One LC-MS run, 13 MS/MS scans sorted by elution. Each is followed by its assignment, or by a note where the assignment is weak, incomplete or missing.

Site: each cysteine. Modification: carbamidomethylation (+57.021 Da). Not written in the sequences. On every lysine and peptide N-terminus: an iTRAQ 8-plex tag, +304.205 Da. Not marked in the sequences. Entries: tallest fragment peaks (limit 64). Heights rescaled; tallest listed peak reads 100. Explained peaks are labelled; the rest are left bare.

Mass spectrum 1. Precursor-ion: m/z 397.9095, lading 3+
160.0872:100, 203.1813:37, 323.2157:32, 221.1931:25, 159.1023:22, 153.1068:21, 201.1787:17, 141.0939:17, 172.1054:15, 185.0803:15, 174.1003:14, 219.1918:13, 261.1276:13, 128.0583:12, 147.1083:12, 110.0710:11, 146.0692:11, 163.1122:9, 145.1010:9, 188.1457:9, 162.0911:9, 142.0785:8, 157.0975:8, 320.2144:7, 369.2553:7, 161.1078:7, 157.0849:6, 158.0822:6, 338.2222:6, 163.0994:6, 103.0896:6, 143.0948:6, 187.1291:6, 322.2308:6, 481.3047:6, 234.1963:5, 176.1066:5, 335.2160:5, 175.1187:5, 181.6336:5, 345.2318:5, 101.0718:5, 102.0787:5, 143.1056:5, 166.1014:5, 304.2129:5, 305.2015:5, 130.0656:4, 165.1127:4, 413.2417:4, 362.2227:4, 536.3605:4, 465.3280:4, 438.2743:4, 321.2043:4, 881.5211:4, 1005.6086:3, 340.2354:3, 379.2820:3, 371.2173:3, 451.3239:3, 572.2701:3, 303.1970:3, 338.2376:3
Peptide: unassigned

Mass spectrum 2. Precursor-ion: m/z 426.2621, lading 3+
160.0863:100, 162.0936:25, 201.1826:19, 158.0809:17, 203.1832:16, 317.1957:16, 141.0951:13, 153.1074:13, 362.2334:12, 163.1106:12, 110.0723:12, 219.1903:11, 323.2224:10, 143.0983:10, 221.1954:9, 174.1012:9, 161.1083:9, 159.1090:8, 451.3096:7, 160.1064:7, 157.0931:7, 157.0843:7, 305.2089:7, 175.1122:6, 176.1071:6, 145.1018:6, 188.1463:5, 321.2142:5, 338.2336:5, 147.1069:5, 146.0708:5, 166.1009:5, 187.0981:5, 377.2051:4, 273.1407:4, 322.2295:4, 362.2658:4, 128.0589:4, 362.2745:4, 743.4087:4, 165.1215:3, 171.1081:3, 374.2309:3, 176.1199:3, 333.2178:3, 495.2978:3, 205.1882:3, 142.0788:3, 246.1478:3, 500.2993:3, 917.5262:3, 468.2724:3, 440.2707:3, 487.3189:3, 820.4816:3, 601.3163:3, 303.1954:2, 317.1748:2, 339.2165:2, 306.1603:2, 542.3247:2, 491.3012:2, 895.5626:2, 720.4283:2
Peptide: not identified

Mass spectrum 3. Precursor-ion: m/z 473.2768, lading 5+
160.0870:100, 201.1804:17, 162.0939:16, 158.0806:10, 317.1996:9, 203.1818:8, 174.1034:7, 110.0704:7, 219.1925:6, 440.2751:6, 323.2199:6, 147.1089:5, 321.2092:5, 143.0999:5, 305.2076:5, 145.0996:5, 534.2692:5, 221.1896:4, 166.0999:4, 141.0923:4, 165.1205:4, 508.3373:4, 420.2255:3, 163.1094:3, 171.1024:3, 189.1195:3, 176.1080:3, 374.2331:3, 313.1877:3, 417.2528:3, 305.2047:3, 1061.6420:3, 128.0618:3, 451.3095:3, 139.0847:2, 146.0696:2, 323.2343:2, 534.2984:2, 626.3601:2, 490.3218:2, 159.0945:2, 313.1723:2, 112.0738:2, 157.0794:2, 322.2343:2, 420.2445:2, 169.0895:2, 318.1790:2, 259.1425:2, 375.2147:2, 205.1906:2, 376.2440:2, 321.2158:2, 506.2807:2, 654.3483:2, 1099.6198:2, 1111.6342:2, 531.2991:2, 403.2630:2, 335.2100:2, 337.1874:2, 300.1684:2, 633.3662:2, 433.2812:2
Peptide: no reliable match

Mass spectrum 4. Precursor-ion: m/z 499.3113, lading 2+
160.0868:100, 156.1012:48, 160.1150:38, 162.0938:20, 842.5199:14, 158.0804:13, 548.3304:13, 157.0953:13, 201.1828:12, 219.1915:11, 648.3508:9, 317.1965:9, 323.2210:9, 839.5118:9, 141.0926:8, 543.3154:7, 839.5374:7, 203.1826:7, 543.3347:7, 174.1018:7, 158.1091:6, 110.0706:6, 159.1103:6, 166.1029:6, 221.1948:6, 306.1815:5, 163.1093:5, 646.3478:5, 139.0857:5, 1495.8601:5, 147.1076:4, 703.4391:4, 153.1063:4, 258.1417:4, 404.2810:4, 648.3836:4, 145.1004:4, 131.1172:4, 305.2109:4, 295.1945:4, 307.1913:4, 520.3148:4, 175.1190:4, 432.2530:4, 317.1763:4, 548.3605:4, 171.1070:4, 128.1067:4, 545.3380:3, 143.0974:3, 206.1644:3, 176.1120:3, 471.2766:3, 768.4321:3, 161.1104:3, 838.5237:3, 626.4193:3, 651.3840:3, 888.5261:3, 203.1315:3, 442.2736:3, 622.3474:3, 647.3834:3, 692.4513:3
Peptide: none found

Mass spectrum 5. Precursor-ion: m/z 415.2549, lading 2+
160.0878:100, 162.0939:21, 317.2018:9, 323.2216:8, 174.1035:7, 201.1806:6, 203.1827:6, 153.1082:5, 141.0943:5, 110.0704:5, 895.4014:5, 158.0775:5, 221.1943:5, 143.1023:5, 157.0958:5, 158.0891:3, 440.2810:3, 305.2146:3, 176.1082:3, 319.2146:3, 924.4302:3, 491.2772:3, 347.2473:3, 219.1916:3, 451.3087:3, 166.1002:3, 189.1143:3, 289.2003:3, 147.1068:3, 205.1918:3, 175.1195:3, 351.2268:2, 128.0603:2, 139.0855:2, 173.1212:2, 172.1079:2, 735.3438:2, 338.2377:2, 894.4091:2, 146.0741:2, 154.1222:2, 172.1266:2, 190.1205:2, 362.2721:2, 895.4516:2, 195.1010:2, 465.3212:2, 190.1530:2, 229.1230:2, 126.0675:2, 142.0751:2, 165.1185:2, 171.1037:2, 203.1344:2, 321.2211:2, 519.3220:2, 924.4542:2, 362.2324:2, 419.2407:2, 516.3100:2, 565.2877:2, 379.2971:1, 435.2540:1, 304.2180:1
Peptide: unidentified

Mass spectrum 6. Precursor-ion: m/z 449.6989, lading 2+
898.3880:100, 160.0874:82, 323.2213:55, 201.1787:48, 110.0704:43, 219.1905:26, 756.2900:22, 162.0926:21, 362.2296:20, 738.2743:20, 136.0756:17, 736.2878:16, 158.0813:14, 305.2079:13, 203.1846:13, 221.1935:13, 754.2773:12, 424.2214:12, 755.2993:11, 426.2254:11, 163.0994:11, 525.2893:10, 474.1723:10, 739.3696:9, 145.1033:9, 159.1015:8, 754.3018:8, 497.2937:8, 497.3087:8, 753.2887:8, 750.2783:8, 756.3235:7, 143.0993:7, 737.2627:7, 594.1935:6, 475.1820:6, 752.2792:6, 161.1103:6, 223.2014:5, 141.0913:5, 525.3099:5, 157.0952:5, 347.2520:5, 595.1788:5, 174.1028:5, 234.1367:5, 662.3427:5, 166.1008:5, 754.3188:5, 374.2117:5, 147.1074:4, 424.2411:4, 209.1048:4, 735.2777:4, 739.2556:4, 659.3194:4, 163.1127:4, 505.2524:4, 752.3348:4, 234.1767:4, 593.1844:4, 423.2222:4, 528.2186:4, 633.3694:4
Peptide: unidentified

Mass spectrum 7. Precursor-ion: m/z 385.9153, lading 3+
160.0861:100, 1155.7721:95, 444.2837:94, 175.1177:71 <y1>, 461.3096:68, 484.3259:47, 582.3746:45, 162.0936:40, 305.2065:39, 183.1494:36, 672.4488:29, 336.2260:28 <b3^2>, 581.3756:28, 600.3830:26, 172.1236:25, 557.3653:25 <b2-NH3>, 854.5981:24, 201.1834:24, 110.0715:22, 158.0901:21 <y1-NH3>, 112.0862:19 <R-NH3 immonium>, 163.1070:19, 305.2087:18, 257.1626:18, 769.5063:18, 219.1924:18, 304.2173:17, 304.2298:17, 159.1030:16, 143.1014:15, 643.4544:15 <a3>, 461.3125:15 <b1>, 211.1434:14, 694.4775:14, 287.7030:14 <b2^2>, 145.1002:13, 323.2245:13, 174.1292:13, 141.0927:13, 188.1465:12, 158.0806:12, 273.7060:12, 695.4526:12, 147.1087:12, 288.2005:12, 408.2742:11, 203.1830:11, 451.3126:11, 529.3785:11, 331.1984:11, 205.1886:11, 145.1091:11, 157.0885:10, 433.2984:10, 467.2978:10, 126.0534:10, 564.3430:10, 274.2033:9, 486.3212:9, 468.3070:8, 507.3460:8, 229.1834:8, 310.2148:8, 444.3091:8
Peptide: RLPGPRR
Estimated confidence: long shot, 15%
Also possible: RIPGPRR [long shot, 15%]

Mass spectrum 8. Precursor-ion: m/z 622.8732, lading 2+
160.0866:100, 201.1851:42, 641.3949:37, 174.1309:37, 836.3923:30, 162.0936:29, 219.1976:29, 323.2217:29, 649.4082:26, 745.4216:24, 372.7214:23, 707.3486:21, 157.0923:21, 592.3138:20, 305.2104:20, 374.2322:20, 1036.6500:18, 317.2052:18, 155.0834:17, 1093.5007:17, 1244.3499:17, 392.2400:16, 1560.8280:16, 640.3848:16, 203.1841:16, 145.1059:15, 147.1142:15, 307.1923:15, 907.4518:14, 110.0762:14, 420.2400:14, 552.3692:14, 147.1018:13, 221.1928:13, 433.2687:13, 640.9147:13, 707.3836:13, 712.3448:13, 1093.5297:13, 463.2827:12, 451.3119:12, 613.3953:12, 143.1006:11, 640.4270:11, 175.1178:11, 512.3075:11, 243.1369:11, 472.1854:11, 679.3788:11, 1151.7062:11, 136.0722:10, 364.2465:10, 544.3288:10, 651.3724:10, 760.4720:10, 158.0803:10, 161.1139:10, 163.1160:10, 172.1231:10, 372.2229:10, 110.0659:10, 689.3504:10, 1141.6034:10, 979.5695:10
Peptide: not identified

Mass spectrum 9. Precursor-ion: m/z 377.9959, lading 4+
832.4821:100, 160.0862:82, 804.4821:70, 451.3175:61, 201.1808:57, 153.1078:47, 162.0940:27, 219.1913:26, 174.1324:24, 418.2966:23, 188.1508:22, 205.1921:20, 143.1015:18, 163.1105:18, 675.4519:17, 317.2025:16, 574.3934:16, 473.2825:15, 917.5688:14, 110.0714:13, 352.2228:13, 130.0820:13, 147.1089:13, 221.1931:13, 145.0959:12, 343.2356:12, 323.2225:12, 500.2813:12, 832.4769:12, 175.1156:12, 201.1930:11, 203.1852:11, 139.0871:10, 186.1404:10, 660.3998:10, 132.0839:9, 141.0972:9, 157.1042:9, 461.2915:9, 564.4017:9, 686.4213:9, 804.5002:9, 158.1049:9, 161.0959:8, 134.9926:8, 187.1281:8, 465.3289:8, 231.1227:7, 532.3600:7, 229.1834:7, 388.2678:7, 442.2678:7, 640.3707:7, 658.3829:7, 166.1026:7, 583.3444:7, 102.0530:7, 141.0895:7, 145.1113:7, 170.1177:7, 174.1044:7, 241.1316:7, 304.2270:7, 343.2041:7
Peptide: no reliable match

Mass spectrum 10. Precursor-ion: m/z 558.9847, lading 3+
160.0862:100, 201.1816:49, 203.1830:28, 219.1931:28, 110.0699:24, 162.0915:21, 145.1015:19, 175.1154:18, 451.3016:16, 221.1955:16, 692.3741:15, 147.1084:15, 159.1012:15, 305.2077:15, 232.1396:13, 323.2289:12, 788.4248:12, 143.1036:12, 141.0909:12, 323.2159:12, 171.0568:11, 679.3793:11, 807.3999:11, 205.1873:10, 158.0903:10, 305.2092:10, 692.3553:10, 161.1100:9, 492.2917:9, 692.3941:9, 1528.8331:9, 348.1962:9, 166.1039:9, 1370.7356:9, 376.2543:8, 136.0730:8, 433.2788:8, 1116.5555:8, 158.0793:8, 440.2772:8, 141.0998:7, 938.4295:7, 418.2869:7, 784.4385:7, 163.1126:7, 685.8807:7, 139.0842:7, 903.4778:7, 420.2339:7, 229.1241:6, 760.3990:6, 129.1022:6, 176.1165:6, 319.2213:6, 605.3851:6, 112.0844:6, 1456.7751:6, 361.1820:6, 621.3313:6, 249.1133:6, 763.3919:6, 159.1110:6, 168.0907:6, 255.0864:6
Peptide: unidentified

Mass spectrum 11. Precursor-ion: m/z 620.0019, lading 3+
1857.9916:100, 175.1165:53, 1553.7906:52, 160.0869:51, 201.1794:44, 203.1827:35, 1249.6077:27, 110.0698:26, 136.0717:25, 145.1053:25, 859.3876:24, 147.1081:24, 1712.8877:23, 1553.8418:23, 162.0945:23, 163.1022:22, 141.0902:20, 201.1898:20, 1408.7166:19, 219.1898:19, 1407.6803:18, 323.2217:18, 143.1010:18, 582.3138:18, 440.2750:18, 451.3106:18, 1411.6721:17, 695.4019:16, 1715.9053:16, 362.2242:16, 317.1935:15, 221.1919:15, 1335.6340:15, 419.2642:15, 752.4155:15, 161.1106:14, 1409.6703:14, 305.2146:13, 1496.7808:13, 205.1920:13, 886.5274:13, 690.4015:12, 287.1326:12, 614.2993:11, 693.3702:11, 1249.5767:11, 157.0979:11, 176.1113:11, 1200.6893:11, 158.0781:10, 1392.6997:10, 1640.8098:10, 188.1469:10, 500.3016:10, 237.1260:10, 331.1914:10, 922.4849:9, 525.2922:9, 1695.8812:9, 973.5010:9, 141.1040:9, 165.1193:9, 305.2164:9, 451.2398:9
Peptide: no peptide assigned

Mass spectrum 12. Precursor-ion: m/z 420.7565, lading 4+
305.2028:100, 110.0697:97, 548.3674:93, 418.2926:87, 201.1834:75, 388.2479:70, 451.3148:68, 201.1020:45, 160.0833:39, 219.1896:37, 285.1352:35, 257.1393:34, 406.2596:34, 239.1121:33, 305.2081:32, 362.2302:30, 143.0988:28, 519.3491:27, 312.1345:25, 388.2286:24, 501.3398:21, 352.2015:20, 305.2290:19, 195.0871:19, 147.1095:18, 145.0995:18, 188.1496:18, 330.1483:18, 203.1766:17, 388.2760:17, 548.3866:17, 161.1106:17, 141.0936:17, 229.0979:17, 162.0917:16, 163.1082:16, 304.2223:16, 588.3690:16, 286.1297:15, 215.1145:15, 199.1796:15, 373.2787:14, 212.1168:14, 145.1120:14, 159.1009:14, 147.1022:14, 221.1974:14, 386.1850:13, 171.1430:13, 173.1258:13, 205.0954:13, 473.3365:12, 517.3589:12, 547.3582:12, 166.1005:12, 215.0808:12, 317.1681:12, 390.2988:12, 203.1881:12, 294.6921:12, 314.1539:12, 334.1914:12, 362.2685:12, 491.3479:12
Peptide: unknown

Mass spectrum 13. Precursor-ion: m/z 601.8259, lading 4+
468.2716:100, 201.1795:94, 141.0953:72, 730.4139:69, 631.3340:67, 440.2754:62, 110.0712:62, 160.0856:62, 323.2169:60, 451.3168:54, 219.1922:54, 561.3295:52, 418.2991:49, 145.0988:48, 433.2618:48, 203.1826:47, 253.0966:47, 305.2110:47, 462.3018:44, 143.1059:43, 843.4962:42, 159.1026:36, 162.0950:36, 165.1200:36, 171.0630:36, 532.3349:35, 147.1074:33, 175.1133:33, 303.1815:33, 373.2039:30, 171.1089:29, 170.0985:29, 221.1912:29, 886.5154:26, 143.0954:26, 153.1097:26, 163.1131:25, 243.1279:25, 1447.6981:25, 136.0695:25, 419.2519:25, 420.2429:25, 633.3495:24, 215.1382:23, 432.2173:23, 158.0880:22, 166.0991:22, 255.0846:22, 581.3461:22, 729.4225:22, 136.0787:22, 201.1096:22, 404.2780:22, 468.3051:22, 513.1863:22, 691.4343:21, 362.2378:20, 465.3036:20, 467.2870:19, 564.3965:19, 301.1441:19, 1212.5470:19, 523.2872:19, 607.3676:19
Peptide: not identified

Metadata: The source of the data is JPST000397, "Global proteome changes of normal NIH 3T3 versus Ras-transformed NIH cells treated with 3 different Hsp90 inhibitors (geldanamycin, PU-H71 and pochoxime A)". The sample under study is from Mus musculus. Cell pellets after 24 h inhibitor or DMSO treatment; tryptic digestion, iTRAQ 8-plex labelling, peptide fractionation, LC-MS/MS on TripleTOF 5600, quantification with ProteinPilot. Sample details: material: cultured fibroblast cells; time: 24 h treatment; medium: DMEM with 10% fetal bovine serum; mixed in run: normal NIH-3T3 and Ras-transformed NIH-3T3 cells treated with vehicle (DMSO), geldanamycin, PU-H71 or pochoxime A. Protease for the digest: trypsin. Measured on TripleTOF 5600.